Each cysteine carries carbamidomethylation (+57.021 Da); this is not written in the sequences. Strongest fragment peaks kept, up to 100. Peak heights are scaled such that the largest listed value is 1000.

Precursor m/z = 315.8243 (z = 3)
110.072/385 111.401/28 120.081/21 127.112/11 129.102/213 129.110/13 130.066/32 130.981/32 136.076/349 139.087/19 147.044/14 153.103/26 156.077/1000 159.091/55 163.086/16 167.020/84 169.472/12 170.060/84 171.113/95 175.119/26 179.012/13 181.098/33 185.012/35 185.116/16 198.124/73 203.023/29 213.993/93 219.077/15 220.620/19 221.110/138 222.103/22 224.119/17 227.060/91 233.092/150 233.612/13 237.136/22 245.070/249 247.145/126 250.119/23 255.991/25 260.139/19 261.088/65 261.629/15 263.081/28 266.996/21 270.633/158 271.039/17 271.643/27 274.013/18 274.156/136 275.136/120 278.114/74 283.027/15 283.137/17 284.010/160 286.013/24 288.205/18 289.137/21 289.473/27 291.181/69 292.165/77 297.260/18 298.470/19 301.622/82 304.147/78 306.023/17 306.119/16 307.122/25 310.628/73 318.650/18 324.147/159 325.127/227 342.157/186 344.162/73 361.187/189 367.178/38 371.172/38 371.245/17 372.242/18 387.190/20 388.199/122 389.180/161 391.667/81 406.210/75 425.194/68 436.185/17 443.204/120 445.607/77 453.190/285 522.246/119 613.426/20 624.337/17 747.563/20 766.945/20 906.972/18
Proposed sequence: KYNPTWH
Certainty: almost certain, 98%
Other possibilities: none found
Elemental formula: C45H60N12O11
Precursor error: +0.7 ppm
Explained intensity: 47%
Neutral mass: 944.451 Da
Residues whose order the peaks leave open: K1-Y2
Assignments: 156.077 y1 | 342.157 y2 | 443.204 y3 | 222.103 y3^2+ | 270.633 y4^2+ | 292.165 b2 | 406.210 b3 | 324.147 y2-18 | 425.194 y3-18 | 522.246 y4-18 | 261.629 y4-18^2+ | 318.650 y5-18^2+ | 274.156 b2-18 | 275.136 b2-17 | 388.199 b3-18 | 389.180 b3-17 | 387.190 b6-17^2+ | 250.119 int YN-28 | 278.114 int YN | 110.072 H immonium | 136.076 Y immonium | 159.091 W immonium

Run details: Sample species: Homo sapiens. MS/MS fragmentation: HCD.